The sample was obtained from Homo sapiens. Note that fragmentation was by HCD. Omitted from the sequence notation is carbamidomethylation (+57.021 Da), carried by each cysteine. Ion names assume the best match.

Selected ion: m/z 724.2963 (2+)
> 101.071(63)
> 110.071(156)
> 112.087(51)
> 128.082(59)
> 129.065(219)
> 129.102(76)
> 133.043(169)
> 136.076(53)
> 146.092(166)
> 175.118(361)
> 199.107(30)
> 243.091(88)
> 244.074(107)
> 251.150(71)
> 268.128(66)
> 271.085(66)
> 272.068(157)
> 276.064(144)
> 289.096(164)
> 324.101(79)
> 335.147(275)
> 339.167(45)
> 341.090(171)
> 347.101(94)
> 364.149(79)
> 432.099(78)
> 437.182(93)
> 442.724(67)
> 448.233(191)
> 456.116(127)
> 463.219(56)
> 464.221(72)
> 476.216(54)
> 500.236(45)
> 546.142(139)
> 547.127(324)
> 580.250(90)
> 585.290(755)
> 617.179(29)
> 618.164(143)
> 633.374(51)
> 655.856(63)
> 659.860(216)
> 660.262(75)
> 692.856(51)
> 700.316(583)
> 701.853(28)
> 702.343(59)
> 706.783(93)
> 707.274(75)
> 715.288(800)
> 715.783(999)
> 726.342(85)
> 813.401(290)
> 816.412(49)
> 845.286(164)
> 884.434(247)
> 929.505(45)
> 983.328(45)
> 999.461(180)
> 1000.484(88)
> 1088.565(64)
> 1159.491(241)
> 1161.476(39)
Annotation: y1 +R (175.118) | y2 +C (335.147) | y3 +L (448.233) | y4 +H (585.290) | y5 +D (700.316) | y6 +I (813.401) | y7 +A (884.434) | y7++ (442.724) | y8 +D (999.461) | y8++ (500.236) | y9 +C (1159.491) | y9++ (580.250) | y10++ +C (660.262) | b2 +QC (289.096) | b2-H2O (271.085) | b2-NH3 (272.068) | b3-NH3 (432.099) | b4-H2O (546.142) | b4-NH3 (547.127) | b5-H2O (617.179) | b5-NH3 (618.164) | b7-H2O (845.286) | b8-NH3 (983.328) | a1 (101.071) | parent-H2O++ (715.288) | parent-NH3++ (715.783) | internal HL (251.150) | internal CD (276.064) | internal CDA (347.101) | imm. H (110.071) | imm. R-NH3 (112.087) | imm. C(cam) (133.043)
Top hit: QCCDAIDHLCR, 0.99
Calculated mass: 1446.5802 Da
Mass error: -1.5 ppm
Intensity explained: 73%
Bond coverage: 10 of 10
Organism: Homo sapiens
Precursor neutral mass: 1446.578 Da
Residues whose order the peaks leave open: none